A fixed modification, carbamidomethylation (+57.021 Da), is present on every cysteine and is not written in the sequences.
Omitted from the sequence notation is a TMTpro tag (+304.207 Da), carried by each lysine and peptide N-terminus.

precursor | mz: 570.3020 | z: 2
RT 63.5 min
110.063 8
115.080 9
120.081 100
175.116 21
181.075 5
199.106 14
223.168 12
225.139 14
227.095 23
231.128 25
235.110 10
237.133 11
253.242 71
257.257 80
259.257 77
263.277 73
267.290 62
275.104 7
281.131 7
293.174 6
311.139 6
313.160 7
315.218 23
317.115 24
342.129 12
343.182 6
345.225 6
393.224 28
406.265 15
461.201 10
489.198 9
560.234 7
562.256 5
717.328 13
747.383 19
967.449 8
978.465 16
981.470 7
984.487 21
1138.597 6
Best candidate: TPEDFAR, probability 25%
Identified fragments: 120.081 -> Imm-F, 175.116 -> y1, 342.129 -> int PED, 393.224 -> y3, 406.265 -> b1, 489.198 -> int PEDF, 560.234 -> int PEDFA, 717.328 -> y6-NH3, 747.383 -> b4

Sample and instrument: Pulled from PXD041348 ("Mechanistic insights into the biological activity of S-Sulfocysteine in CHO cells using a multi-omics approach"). The sample was prepared from Cricetulus griseus. Recorded for this sample: run type: fraction series; strain: CHO-K1 GS; material: cells; extract: tryptic peptides, high pH reversed-phase fraction; fraction: fraction 1. Proteins were proteolysed with trypsin. Data were collected on timsTOF Pro.